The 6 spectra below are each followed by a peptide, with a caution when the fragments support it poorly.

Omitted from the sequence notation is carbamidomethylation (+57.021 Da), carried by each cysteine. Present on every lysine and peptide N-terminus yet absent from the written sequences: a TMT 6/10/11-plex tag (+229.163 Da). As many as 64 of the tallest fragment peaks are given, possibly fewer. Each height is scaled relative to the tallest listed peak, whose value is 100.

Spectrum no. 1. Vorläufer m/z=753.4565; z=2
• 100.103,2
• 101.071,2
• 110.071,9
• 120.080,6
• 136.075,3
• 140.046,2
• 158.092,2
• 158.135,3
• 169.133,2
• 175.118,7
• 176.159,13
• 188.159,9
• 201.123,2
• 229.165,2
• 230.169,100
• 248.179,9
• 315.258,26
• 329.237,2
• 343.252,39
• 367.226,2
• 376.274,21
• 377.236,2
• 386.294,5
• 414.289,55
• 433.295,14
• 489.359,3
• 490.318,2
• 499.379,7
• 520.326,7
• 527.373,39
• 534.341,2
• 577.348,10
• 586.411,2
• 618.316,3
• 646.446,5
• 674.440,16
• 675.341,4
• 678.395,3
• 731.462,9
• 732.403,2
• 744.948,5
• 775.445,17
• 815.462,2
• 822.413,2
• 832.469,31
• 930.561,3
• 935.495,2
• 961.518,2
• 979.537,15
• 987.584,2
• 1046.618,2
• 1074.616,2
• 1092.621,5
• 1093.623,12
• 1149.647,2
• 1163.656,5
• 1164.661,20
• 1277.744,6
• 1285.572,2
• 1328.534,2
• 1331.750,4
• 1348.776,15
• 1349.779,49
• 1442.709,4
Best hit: IALFGPTGSGK (prob. 99%)
Matched intensity: 67%
Backbone bonds with an ion: 10 of 10
Protein: Septin-type G domain-containing protein (NEMVEDRAFT_v1g240575, A7RTI7)
Order not fixed by the main ion series: none
Fragment ions: 376.274 y1+ +K | 433.295 y2+ +G | 520.326 y3+ +S | 577.348 y4+ +G | 678.395 y5+ +T | 775.445 y6+ +P | 832.469 y7+ +G | 979.537 y8+ +F | 1092.621 y9+ +L | 1163.656 y10+ +A | 343.252 b1+ +I | 414.289 b2+ +A | 527.373 b3+ +L | 674.440 b4+ +F | 731.462 b5+ +G | 961.518 y8-H2O+ | 1074.616 y9-H2O+ | 315.258 a1+ | 386.294 a2+ | 499.379 a3+ | 646.446 a4+ | 744.948 parent-NH3++ | 120.080 immonium F | 230.169 whole tag

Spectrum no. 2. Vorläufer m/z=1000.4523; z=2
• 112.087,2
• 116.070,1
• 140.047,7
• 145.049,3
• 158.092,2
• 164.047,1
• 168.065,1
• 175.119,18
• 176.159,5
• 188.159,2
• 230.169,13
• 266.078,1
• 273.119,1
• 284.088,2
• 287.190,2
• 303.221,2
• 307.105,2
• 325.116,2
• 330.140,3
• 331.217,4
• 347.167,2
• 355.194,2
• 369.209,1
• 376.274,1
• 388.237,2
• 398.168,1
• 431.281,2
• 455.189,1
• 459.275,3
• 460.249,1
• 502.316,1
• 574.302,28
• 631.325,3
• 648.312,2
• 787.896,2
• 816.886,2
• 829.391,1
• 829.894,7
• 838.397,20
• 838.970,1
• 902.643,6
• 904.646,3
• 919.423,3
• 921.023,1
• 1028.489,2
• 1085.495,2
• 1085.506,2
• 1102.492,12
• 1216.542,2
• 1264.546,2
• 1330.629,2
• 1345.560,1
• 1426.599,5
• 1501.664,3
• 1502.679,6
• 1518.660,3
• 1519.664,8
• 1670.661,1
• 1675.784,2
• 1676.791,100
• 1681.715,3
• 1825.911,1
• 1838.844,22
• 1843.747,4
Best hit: no peptide assigned

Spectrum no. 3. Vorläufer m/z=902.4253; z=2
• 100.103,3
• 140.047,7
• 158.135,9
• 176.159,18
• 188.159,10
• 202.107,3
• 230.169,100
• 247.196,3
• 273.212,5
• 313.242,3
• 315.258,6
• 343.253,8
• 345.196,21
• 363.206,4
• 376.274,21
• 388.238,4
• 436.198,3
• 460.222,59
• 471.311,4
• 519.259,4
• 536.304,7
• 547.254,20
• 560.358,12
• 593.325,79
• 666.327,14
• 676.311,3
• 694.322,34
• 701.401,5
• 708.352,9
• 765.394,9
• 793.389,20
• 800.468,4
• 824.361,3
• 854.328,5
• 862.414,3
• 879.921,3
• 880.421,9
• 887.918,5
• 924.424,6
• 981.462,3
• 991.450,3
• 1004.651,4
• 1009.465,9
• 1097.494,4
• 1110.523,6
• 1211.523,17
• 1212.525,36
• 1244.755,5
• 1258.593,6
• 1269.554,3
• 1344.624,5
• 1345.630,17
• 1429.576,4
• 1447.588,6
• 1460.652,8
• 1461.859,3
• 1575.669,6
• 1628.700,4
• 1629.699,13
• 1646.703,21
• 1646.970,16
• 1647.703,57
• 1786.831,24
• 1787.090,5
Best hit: no reliable match

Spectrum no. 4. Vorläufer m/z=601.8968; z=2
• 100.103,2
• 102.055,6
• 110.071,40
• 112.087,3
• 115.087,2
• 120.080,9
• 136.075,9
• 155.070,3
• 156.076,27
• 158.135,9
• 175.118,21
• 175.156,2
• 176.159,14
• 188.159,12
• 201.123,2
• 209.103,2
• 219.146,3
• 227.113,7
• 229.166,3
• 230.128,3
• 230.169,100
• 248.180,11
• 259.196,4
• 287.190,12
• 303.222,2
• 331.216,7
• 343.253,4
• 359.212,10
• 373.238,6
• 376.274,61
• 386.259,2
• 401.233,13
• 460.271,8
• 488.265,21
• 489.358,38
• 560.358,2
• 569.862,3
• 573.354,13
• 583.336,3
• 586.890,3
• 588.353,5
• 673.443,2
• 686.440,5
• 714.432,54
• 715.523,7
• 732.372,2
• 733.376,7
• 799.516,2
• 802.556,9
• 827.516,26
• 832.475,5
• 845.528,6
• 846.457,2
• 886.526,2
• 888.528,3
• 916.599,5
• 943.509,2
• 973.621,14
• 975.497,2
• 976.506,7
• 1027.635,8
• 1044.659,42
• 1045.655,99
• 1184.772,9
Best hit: GNSLIIK (prob. 50%)
Fragment ions: 376.274 y1+ +K | 489.358 y2+ +I | 715.523 y4+ +LI | 802.556 y5+ +S | 916.599 y6+ +N | 287.190 b1+ +G | 401.233 b2+ +N | 488.265 b3+ +S | 714.432 b5+ +LI | 827.516 b6+ +I | 583.336 b4-H2O+ | 259.196 a1+ | 373.238 a2+ | 460.271 a3+ | 686.440 a5+ | 799.516 a6+ | 230.169 whole tag

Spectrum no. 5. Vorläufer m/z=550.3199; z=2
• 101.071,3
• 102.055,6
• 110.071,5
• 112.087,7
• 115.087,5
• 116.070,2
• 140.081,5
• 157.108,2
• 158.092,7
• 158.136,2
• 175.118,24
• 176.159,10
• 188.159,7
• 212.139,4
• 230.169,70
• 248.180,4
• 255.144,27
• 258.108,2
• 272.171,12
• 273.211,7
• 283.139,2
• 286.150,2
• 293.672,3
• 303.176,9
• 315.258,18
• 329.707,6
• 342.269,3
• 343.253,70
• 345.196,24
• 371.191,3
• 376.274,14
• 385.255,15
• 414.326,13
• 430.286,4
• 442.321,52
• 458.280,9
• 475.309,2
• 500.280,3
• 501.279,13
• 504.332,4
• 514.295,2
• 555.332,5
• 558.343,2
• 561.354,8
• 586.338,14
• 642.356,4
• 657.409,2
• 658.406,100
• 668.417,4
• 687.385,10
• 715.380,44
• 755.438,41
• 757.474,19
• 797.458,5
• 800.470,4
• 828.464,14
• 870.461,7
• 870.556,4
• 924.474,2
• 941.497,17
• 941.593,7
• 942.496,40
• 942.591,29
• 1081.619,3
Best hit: DIQELPR (prob. 95%)
Matched intensity: 40%
Backbone bonds with an ion: 6 of 6
Protein: Uncharacterized protein (NEMVEDRAFT_v1g158412, A7RGP8)
Order not fixed by the main ion series: none
Fragment ions: 175.118 y1+ +R | 272.171 y2+ +P | 385.255 y3+ +L | 514.295 y4+ +E | 642.356 y5+ +Q | 755.438 y6+ +I | 345.196 b1+ +D | 458.280 b2+ +I | 586.338 b3+ +Q | 715.380 b4+ +E | 828.464 b5+ +L | 157.108 y1-H2O+ | 158.092 y1-NH3+ | 255.144 y2-NH3+ | 430.286 a2+ | 558.343 a3+ | 687.385 a4+ | 800.470 a5+ | 371.191 int(IQE) | 101.071 immonium Q | 102.055 immonium E | 112.087 immonium R-NH3 | 230.169 whole tag

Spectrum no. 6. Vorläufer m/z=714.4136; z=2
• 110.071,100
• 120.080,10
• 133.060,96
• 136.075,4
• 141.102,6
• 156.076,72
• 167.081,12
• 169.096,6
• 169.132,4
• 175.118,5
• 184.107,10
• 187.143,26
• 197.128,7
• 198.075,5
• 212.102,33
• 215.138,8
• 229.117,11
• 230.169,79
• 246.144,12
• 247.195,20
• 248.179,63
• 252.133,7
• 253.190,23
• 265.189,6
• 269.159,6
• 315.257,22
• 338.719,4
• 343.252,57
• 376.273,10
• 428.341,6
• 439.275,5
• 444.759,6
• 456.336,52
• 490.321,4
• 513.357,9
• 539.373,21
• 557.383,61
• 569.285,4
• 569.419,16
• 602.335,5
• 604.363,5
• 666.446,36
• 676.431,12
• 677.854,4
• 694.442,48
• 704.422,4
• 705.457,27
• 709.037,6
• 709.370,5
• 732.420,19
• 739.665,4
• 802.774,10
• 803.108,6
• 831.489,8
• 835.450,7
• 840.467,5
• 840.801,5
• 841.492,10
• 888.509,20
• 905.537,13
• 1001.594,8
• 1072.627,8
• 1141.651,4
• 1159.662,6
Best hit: LFNQVGLASLH (prob. 99%)
Matched intensity: 36%
Backbone bonds with an ion: 10 of 10
Protein: COP9 signalosome complex subunit 5 (NEMVEDRAFT_v1g182399, A7RVE8)
Order not fixed by the main ion series: none
Fragment ions: 156.076 y1+ +H | 269.159 y2+ +L | 343.252 b1+ +L | 490.321 b2+ +F | 604.363 b3+ +N | 732.420 b4+ +Q | 831.489 b5+ +V | 888.509 b6+ +G | 1001.594 b7+ +L | 1072.627 b8+ +A | 1159.662 b9+ +S | 1141.651 b9-H2O+ | 315.257 a1+ | 704.422 a4+ | 110.071 immonium H | 120.080 immonium F | 230.169 whole tag

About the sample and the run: The specimen is from Nematostella vectensis. Proteins were proteolysed with trypsin. MS/MS acquired on Q Exactive.